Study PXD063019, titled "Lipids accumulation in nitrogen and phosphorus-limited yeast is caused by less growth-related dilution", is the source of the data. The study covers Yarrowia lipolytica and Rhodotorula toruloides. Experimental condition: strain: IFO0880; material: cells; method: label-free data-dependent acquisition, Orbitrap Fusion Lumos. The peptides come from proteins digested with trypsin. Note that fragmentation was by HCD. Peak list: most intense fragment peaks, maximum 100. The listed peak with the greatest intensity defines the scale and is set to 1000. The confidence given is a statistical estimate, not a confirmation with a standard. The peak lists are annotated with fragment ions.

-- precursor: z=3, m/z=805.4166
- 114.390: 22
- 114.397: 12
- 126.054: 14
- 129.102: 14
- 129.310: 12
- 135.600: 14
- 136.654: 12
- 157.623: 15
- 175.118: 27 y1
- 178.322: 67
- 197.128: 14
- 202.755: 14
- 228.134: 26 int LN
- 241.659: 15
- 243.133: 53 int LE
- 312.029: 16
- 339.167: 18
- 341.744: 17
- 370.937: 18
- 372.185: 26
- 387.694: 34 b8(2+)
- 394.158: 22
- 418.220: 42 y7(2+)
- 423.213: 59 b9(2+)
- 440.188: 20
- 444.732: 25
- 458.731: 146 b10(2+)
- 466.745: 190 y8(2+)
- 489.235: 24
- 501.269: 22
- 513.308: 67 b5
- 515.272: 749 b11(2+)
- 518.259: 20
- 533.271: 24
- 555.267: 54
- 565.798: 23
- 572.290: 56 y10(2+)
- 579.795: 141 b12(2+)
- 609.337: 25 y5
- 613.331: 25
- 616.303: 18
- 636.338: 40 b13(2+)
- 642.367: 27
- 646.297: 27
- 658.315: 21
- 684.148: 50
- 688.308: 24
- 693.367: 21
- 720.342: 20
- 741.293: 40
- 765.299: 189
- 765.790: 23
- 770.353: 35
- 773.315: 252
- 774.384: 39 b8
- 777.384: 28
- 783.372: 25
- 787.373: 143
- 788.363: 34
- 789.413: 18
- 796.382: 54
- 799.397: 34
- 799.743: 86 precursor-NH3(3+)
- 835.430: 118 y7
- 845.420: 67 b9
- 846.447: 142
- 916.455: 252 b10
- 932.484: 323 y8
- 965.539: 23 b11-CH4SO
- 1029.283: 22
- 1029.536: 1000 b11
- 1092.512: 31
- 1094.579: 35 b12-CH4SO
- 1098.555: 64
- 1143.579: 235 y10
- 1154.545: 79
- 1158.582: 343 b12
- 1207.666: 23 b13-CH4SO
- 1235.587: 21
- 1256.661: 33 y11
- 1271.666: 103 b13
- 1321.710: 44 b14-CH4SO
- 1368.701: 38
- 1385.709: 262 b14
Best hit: KGDIVGGM(+15.99)AALELNPPPEYLASR
Reliability: 0.99
Alternatives: none close
Chemical formula: C106H172N28O34S; Monoisotopic mass: 2413.2311 Da; Mass error: -1.3 ppm; Matched intensity: 69%; Backbone bonds with an ion: 12 of 22